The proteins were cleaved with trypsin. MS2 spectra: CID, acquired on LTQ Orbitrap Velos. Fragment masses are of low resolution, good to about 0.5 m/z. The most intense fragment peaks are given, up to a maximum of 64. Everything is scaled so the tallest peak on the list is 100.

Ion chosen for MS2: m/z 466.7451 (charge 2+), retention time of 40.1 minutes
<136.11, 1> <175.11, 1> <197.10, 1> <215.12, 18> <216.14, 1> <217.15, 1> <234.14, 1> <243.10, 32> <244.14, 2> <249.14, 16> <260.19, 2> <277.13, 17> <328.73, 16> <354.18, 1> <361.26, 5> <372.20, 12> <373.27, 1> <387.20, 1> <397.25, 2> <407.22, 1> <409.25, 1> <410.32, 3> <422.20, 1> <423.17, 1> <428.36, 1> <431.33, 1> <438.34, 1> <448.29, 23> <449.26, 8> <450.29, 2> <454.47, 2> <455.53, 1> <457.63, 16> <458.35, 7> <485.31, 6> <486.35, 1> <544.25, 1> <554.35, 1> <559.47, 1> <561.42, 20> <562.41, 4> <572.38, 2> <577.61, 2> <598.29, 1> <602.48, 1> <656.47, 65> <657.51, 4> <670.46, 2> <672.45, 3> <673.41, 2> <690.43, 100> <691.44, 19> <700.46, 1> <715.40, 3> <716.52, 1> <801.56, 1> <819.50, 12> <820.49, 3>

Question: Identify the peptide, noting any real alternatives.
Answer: IEELSWR
Estimated probability: 99%

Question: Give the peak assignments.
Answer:
a2	215.12
b2	243.10
y2	361.26
b3	372.20
b3+i	373.27
y6^2	410.32
y3	448.29
y3+i	449.26
precursor-H2O^2	457.63
b4	485.31
b4+i	486.35
y4	561.42
y4+i	562.41
y5-H2O	672.45
y5	690.43
y5+i	691.44
y6	819.50
y6+i	820.49

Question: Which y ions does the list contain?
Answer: y2, y3, y4, y5 and y6.

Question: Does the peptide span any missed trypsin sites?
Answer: None.

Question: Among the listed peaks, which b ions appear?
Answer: b2, b3 and b4.